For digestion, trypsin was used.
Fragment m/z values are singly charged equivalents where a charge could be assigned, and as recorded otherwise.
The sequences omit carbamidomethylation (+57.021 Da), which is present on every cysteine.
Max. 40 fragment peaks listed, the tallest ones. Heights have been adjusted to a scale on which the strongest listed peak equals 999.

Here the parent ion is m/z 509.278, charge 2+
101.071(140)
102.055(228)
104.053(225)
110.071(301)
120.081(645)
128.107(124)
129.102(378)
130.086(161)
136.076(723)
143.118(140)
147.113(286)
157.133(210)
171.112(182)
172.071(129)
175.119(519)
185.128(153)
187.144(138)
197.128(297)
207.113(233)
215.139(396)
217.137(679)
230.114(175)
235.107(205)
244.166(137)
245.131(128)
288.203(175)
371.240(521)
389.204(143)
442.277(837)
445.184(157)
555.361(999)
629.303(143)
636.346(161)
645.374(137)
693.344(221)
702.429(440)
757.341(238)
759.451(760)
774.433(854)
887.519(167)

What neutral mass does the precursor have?
Evaluating 2 × (m/z − 1.00728) gives 1016.541 Da.

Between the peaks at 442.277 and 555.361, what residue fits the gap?
The peaks are 113.084 apart, matching leucine or isoleucine (L/I) with residue mass 113.084.

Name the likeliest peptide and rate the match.
GGGSGFLAPVR
Estimated confidence: 99%
Next best: none close

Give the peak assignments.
[(175.119, "y1+"), (371.240, "y3+"), (442.277, "y4+"), (555.361, "y5+"), (702.429, "y6+"), (759.451, "y7+"), (172.071, "b3+"), (445.184, "b6-H2O+"), (629.303, "b8-H2O+"), (120.081, "imm F")]

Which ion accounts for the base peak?
Peak at m/z 555.361, assigned y5+: the last 5 residues (LAPVR), charge 1+.